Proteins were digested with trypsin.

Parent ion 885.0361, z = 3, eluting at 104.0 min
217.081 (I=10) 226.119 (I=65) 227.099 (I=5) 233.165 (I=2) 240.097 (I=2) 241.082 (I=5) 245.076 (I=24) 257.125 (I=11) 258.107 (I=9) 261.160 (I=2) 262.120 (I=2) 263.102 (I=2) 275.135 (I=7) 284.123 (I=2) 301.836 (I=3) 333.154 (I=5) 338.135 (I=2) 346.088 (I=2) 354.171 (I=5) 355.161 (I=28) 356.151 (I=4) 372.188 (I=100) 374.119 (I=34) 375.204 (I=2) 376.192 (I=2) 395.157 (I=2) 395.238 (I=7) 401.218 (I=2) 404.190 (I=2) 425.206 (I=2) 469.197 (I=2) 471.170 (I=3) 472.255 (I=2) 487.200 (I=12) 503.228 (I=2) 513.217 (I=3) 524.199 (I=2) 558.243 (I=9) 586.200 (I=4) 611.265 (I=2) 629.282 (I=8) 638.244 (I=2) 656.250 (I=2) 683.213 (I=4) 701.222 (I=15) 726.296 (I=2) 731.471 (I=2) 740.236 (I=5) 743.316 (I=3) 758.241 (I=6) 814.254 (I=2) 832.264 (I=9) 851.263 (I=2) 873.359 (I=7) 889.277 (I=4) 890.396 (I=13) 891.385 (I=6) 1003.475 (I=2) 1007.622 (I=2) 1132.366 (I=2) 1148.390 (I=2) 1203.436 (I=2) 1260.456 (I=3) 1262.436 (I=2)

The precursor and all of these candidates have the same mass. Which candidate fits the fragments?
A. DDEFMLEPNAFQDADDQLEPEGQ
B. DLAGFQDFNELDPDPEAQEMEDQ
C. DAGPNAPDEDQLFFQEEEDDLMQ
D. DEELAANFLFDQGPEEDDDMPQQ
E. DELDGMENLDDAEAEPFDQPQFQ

Result: D, DEELAANFLFDQGPEEDDDMPQQ. Per candidate, the matched b and y ions number 0 for A, 0 for B, 0 for C, 13 for D and 1 for E.

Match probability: 99%
Ions assigned:
  217.08 a2
  226.12 internal PQ
  233.17 internal FL-CO
  245.08 b2
  257.13 y2-H2O
  258.11 y2-NH3
  261.16 internal FL
  262.12 internal NF
  263.10 internal FD
  275.14 y2
  284.12 internal GPE
  333.15 internal ANF
  346.09 internal DDD
  355.16 y3-NH3
  372.19 y3
  374.12 b3
  375.20 internal NFL
  404.19 internal AANF
  469.20 b4-H2O
  471.17 internal PEED
  487.20 b4
  503.23 y4
  558.24 b5
  586.20 internal PEEDD
  611.27 b6-H2O
  629.28 b6
  701.22 internal PEEDDD
  726.30 b7-NH3
  743.32 b7
  873.36 b8-NH3
  890.40 b8
  1003.48 b9
  1203.44 y10
  1260.46 y11